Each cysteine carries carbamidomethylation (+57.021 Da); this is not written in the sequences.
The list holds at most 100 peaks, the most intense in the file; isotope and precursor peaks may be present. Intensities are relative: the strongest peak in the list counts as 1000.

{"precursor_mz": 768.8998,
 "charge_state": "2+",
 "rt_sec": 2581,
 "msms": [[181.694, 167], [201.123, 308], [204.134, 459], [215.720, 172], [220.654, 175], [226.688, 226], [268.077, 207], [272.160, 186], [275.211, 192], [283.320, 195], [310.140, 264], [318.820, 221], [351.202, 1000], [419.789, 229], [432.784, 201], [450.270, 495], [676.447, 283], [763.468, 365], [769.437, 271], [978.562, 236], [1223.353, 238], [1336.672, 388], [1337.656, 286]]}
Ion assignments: 204.134 [y2], 351.202 [y3], 450.270 [y4], 763.468 [y7], 978.562 [y9], 1336.672 [y12], 201.123 [b2]
Likeliest peptide: SLDQDNTSLLVFGK, 99%
PTMs: none | Formula: C67H109N17O24 | Calculated monoisotopic mass: 1535.7831 Da | Backbone bonds with an ion: 6 of 13 | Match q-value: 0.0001 | Order not fixed by the main ion series: S1-L2, D3-D5, N6-T7, S8-L10, G13-K14

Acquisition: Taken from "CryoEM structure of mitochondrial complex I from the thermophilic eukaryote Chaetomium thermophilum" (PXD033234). Biological source: Thermochaetoides thermophila. Recorded for this sample: material: purified mitochondrial complex I. Digestion protease: trypsin. The fragmentation method was HCD, and the measurements were made on Orbitrap Fusion Lumos.